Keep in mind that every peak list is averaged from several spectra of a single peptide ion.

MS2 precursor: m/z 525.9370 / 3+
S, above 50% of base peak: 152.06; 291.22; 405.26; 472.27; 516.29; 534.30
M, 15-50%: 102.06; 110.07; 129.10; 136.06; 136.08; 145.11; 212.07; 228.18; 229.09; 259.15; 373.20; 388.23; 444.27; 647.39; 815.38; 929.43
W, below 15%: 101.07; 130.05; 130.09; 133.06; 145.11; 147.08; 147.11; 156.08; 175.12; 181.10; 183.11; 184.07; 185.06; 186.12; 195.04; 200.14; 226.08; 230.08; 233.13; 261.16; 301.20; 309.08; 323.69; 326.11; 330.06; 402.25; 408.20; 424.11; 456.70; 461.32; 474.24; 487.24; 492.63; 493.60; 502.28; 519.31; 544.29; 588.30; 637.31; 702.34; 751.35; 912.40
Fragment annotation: 291.22 y1 +K(+144.10), 405.26 y2 +N, 534.30 y3 +E, 647.39 y4 +I, 259.15 b1 +(+144.10)-N, 373.20 b2 +N, 472.27 b3 +V, 815.38 b6 +DNN, 929.43 b7 +N, 388.23 y2-NH3, 516.29 y3-H2O, 912.40 b7-NH3, 444.27 a3, 229.09 int NN, 230.08 int DN, 102.06 imm(E), 145.11 tag ion
Proposed sequence: (+144.10)-NNVDNNNIENK(+144.10) - confident, 99%
Mods: an iTRAQ 4-plex tag on the N-terminus and an iTRAQ 4-plex tag on K11
Matched intensity: 51%
Bond coverage: 8 of 10
Order not fixed by the main ion series: D4-N6

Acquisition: The material is from Plasmodium falciparum. Peptides were fragmented with HCD.